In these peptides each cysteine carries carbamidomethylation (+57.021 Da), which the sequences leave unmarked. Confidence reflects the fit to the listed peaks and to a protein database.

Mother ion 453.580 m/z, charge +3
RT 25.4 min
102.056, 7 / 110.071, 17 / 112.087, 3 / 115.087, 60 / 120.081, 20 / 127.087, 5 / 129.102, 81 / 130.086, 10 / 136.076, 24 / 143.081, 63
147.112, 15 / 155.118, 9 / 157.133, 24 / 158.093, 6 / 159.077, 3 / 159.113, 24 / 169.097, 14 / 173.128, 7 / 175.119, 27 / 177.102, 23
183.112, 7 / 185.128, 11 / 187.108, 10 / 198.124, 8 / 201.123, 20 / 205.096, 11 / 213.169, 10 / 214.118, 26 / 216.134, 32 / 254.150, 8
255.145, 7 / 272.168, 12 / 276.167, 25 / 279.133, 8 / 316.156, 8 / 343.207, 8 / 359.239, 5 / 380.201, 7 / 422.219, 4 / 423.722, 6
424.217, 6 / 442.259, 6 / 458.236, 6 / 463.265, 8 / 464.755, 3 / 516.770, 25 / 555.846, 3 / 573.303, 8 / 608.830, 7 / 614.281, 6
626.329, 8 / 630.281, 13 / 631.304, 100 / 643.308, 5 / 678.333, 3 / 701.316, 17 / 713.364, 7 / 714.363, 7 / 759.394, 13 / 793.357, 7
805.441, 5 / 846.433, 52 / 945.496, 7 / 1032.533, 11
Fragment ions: 631.304 = y5, 143.081 = b2, 115.087 = a2, 846.433 = y7, 216.134 = internal SK, 175.119 = y1, 214.118 = b3, 276.167 = y2, 516.770 = y9^2+, 157.133 = internal AL-CO, 159.113 = internal SV-CO, 201.123 = internal LS, 169.097 = internal SV-H2O, 759.394 = y6, 1032.533 = y9, 185.128 = internal AL, 187.108 = internal SV, 316.156 = y5^2+, 198.124 = internal SK-H2O, 173.128 = internal LS-CO, 608.830 = y11^2+, 380.201 = y6^2+, 945.496 = y8, 183.112 = internal LS-H2O, 102.056 = immonium E, 158.093 = y1-NH3, 423.722 = y7^2+, 614.281 = y5-NH3, 112.087 = immonium R-NH3
Candidate sequences:
* AAALSVSKPEETR: very high
Mods: none; Elemental formula: C57H99N17O21; Theoretical neutral mass: 1357.7201 Da; Explained intensity: 61%; Bonds covered: 9 of 12; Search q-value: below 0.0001; Observed mass: 1357.718 Da

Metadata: The sample was taken from Dreissena polymorpha. enzyme=trypsin. Mass spectrometer used: Q Exactive.